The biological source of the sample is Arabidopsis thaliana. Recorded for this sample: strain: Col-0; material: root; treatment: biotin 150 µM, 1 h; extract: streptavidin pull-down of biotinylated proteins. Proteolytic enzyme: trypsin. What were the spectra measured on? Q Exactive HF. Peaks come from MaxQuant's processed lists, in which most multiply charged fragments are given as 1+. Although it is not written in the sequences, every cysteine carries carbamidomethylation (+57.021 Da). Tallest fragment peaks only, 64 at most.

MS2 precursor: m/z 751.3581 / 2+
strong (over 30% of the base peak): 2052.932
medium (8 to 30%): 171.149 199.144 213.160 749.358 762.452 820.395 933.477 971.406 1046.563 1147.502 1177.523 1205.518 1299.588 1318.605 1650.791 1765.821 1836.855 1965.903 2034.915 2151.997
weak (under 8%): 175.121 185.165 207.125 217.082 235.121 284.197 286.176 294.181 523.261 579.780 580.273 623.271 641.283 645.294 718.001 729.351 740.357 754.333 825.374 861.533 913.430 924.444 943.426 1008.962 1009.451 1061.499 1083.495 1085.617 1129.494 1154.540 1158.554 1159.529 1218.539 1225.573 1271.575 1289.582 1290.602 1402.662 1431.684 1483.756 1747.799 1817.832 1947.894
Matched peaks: 185.165 (a2), 213.160 (b2), 284.197 (b3), 294.181 (y2), 645.294 (y11^2), 913.430 (y7), 1129.494 (y9-H2O), 1147.502 (y9), 1154.540 (y10-CH4SO), 1218.539 (y10), 1225.573 (y11-CH4SO), 1271.575 (y11-H2O), 1289.582 (y11), 1402.662 (y12)
Sequence: VLAASM[+15.9949]TM[+15.9949]EEIFK, probability 90%
PTMs: oxidation on M6 and oxidation on M8
Elemental formula: C65H108N14O22S2
Calculated monoisotopic mass: 1500.7204 Da
Precursor error: -12.5 ppm
Cleavages seen: 6 of 12
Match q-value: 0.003
Neutral mass: 1500.702 Da
Order not fixed by the main ion series: S5-M6, T7-I11, F12-K13